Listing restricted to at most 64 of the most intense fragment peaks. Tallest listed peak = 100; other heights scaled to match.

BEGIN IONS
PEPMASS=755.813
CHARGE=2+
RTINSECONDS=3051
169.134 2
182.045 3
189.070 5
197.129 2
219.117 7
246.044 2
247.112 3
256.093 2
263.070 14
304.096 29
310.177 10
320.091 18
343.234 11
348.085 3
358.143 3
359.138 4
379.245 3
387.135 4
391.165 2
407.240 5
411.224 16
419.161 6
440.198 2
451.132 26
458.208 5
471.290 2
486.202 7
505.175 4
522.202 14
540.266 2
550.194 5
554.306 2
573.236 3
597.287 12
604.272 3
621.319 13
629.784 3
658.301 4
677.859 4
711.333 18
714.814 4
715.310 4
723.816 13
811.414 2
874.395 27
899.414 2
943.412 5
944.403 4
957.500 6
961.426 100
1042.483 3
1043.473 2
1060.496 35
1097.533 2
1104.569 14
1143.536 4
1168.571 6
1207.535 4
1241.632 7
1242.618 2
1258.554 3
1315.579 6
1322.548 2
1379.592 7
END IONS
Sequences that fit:
1. MGDM[+15.9949]VSYNGETYK	0.99
Formula: C63H95N15O24S2
Backbone bonds with an ion: 11 of 12
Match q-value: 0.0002
Order taken from the database: Y12-K13
Fragment matches: b2 (189.070), int. M[+15.9949]V-CO (219.117), int. M[+15.9949]V (247.112), int. DM[+15.9949] (263.070), b3 (304.096), y2 (310.177), int. GDM[+15.9949] (320.091), b4-CH4SO (387.135), y3 (411.224), int. GDM[+15.9949]V (419.161), b4 (451.132), b5-CH4SO (486.202), a5 (522.202), y4 (540.266), b5 (550.194), b6-CH4SO (573.236), y5 (597.287), y10^2 (604.272), y6 (711.333), p-CH4SO^2 (723.816), y7 (874.395), y8-H2O (943.412), y8-NH3 (944.403), y8 (961.426), y9-H2O (1042.483), y9-NH3 (1043.473), y9 (1060.496), y10-CH4SO (1143.536), y10 (1207.535), y11-CH4SO (1258.554), y12-CH4SO (1315.579), y11 (1322.548), y12 (1379.592)
Likely also present: GVIHFEQSAAGAPVK [z=2] - y3 (343.234), b4 (407.240), y5 (471.290), b5 (554.306), b7 (811.414), y10 (957.500), b11 (1097.533), y11 (1104.569), b12 (1168.571), y12 (1241.632)

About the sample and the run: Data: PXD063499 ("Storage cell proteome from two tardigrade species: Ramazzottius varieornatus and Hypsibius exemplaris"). Species in the dataset: Ramazzottius varieornatus and Hypsibius exemplaris. Conditions of this sample: material: storage cells; treatment: starved 48 h. The sample was digested using trypsin. Setup: Orbitrap Exploris 480, HCD.